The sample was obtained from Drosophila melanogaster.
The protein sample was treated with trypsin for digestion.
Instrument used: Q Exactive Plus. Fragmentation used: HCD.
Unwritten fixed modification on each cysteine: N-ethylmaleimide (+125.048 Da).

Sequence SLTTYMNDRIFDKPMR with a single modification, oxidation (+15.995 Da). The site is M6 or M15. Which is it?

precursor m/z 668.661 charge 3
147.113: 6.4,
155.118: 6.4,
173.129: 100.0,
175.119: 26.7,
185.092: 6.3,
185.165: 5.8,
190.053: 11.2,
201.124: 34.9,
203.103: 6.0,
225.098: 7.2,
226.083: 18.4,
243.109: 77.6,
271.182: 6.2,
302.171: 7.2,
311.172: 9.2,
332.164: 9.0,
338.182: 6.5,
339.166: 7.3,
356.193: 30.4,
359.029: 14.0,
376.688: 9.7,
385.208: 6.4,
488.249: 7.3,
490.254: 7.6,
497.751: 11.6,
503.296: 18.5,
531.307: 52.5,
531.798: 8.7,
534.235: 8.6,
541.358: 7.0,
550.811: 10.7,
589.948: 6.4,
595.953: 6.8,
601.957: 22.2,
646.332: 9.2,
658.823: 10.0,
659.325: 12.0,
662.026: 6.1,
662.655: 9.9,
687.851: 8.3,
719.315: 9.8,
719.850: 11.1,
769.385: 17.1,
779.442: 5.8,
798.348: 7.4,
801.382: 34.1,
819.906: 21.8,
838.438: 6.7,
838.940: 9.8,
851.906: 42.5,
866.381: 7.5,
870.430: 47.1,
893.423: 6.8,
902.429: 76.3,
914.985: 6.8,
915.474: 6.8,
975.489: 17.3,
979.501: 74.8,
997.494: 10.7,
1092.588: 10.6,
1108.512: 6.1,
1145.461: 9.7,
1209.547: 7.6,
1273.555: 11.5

With the modification at M6, the peptide reads SLTTYM[Oxidation]NDRIFDKPMR. Ion evidence (y4 at 531.307, y8^2 at 531.798 and y5 at 646.332) fits M6, not M15.

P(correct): 99%
Peaks accounted for: 175.119 y1, 531.307 y4, 646.332 y5, 531.798 y8^2, 719.850 y11^2, 851.906 y13^2, 902.429 y14^2, 601.957 y14^3, 201.124 b2, 302.171 b3, 801.382 b13^2, 687.851 y11-CH4SO^2, 819.906 y13-CH4SO^2, 870.430 y14-CH4SO^2, 893.423 y14-H2O^2, 385.208 b4-H2O, 173.129 a2, 662.655 prec-H2O^3, 488.249 internal-FDKP